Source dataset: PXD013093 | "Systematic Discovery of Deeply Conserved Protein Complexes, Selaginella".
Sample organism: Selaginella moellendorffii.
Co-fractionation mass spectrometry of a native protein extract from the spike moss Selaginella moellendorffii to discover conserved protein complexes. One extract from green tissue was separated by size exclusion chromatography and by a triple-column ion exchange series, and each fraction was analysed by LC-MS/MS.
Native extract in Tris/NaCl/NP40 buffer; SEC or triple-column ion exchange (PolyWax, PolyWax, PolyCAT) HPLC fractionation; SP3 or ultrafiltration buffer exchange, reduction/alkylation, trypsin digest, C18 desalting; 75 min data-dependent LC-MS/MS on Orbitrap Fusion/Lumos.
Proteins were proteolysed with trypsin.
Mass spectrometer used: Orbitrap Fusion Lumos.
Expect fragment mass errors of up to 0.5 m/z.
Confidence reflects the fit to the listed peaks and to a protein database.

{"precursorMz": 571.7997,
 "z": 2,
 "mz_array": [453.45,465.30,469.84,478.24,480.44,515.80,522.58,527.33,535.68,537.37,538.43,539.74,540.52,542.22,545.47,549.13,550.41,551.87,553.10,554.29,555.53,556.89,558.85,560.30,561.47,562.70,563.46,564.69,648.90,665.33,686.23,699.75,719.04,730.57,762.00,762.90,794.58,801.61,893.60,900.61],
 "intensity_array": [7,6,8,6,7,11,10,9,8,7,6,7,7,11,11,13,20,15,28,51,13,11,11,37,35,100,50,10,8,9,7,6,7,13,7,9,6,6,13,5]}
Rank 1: QNVAGLAQDAR (confident, 99%)
Mods: none; Elemental formula: C46H79N17O17; Error: +0.8 ppm; Explained intensity: 28%; Backbone bonds with an ion: 4 of 10; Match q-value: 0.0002; Stretches of unproven order: Q1-N2, G5-L6, A7-R11
Peaks accounted for: 560.30 y5, 730.57 y7, 801.61 y8, 900.61 y9, 542.22 y5-18, 562.70 p-18^2